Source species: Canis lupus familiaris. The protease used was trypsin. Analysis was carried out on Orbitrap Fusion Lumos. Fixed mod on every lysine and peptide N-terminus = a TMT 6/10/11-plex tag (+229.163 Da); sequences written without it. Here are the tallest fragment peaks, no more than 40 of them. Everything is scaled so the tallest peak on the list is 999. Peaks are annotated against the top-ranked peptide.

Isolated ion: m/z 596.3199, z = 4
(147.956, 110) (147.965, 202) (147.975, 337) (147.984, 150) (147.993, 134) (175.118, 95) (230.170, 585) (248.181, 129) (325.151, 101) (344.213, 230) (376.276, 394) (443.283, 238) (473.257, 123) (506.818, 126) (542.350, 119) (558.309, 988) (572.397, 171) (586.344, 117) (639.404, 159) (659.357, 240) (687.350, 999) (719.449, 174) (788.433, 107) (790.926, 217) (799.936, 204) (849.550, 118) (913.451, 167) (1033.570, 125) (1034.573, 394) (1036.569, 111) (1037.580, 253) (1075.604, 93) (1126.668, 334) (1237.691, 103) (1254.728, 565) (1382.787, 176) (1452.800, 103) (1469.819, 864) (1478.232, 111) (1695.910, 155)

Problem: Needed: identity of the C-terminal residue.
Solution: The residue is lysine (K).

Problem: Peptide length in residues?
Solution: 16 residues.

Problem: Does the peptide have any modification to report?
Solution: Modifications to report: none.

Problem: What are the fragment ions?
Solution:
b4 687.350
b3 558.309
y10 1469.819
whole tag 230.170
y8 1254.728
y1 376.276
y7 1126.668
a4 659.357
b2 443.283
b1 344.213
y11-H2O++ 790.926
y11++ 799.936
y9 1382.787
y3 572.397
b6 913.451
y12 1695.910
y6++ 506.818
y8-NH3 1237.691
y10-NH3 1452.800

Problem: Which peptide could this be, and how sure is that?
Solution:
* NVDEPESQQNFHRPVK	99%